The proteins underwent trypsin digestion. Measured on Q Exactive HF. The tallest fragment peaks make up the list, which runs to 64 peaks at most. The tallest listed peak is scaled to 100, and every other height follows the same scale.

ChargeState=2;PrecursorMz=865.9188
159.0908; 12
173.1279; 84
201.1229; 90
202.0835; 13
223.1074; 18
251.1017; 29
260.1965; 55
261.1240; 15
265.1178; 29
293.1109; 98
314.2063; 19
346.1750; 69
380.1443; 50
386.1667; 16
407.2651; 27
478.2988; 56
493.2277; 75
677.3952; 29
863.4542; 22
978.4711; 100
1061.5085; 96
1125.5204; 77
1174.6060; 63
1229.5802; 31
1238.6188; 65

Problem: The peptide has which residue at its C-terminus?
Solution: Lysine (K).

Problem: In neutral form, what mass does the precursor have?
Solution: 1729.823 Da, obtained as 2 × (m/z − 1.00728).

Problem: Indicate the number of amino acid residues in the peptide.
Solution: Residue count: 15.

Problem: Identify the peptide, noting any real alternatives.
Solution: LSYEIM(+15.99)DDAAQAFLK (prob. 99%)

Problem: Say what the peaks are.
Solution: 260.1965 y_2 | 407.2651 y_3 | 478.2988 y_4 | 677.3952 y_6 | 863.4542 y_8 | 978.4711 y_9 | 1125.5204 y_10 | 1238.6188 y_11 | 201.1229 b_2 | 493.2277 b_4 | 1174.6060 y_11-CH4SO | 346.1750 b_3-H2O | 173.1279 a_2 | 223.1074 SY-CO internal | 251.1017 SY internal | 261.1240 IM(+15.99) internal | 265.1178 YE-CO internal | 293.1109 YE internal | 380.1443 SYE internal | 386.1667 DAAQ internal

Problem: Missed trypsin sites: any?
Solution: No.

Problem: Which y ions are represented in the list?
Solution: y2, y3, y4, y6, y8, y9, y10 and y11.

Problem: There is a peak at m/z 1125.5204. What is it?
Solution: Ion y_10 is the peak at m/z 1125.5204: the last 10 residues (MDDAAQAFLK), charge 1+.